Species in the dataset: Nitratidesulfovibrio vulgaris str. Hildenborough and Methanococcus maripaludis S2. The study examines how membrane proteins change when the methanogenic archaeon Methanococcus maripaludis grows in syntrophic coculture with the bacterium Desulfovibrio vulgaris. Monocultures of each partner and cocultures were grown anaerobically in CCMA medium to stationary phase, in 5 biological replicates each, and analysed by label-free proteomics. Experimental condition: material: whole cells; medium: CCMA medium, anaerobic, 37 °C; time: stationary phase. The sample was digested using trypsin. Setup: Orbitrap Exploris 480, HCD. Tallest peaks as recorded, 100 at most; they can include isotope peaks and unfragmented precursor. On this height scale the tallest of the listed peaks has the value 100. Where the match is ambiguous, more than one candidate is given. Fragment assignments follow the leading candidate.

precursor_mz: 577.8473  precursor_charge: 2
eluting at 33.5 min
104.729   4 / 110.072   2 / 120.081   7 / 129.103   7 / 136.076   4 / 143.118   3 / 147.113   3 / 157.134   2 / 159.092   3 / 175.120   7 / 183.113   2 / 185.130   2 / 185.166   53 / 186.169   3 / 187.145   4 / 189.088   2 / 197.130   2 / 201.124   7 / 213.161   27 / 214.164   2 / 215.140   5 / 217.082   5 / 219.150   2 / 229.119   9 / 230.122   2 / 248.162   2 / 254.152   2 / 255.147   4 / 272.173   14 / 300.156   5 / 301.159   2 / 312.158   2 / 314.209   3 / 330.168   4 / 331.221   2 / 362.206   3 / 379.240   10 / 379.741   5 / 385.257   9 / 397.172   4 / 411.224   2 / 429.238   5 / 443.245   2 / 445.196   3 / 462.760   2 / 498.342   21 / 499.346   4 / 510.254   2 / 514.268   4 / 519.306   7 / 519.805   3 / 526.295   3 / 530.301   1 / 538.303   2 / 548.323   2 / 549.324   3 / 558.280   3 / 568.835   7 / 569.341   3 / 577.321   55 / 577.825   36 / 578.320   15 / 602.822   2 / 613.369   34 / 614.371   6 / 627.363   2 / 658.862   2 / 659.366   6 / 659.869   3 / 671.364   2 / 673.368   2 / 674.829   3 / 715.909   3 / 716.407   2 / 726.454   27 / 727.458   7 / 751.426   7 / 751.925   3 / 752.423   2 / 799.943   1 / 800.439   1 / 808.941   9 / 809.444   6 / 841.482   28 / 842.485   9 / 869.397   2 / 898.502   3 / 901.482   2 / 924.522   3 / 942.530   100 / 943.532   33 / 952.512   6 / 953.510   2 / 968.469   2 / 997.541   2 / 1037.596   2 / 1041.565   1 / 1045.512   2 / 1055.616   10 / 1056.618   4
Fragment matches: y1+ at 175.120, y2+ at 272.173, y3+ at 385.257, y4+ at 498.342, y5+ at 613.369, y6+ at 726.454, y7+ at 841.482, y8+ at 942.530, y9+ at 1055.616, b2+ at 213.161, b3+ at 314.209, b4+ at 429.238, y2-NH3+ at 255.147, y8-H2O+ at 924.522, y8-H2O++ at 462.760, y9-H2O+ at 1037.596, y9-H2O++ at 519.306, b4-H2O+ at 411.224, a2+ at 185.166, parent-H2O++ at 568.835, LT-CO internal at 187.145, TD-CO internal at 189.088, LT-H2O internal at 197.130, DI-CO internal at 201.124, LT internal at 215.140, TD internal at 217.082, DI internal at 229.119, LTD-H2O internal at 312.158, LTD internal at 330.168, TDID internal at 445.196, a2+ 13C at 186.169, b2+ 13C at 214.164, DI internal 13C at 230.122, y4+ 13C at 499.346, y9-H2O++ 13C at 519.805, parent-H2O++ 13C at 569.341, y5+ 13C at 614.371, y6+ 13C at 727.458, y7+ 13C at 842.485, y8+ 13C at 943.532, y9+ 13C at 1056.618
Peptide candidates:
1. VLTDIDLLPR	0.99
PTMs: none
Calculated monoisotopic mass: 1153.6707 Da
Mass error: +8.1 ppm
Share of listed intensity explained: 63%
Cleavages seen: 9 of 9
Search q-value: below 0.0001
Species: Nitratidesulfovibrio vulgaris
Neutral mass: 1153.680 Da
Residues the ladder does not order: none